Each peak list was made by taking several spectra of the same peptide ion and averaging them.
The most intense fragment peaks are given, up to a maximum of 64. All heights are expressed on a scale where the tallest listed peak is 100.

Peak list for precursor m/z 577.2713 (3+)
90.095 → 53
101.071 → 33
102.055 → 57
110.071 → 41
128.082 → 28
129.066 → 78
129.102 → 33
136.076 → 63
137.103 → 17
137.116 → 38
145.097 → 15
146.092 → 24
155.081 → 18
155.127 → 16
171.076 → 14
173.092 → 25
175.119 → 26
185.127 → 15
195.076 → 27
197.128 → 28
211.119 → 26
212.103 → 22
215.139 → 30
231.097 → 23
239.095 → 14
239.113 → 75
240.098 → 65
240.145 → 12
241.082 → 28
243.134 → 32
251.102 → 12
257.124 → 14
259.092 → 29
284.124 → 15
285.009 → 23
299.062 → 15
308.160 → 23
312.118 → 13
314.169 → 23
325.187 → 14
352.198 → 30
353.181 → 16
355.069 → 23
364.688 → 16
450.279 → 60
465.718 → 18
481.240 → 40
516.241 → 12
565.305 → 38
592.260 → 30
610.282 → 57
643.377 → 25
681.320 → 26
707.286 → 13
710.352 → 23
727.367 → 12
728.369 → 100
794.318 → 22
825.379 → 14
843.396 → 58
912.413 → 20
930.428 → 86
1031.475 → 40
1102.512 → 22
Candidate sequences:
  QQIEEATSDYDR(+10.01)EK(+8.01), probability 0.99
PTMs: a heavy SILAC label on R12 and a heavy SILAC label on K14; Theoretical neutral mass: 1728.7921 Da; Share of listed intensity explained: 63%; Backbone bonds with an ion: 9 of 13; Species: Escherichia coli; Residues the ladder does not order: I3-E5, R12-E13
Ions assigned: y1 155.127, y3 450.279, y4 565.305, y5 728.369, y5^2+ 364.688, y6 843.396, y7 930.428, y7^2+ 465.718, y8 1031.475, y8^2+ 516.241, y9 1102.512, b2 257.124, y1-H2O 137.116, y5-H2O 710.352, y6-H2O 825.379, y7-H2O 912.413, b2-H2O 239.113, b2-NH3 240.098, b3-H2O 352.198, b3-NH3 353.181, b4-H2O 481.240, b5-H2O 610.282, b6-H2O 681.320, a1 101.071, internal-AT-CO 145.097, internal-AT-H2O 155.081, internal-AT 173.092, internal-IE-CO 215.139, internal-EE-CO 231.097, internal-EE-H2O 241.082, internal-IE 243.134, internal-EE 259.092, imm(E) 102.055, imm(Y) 136.076

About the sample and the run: Taxonomy: Escherichia coli. The method of fragmentation was HCD.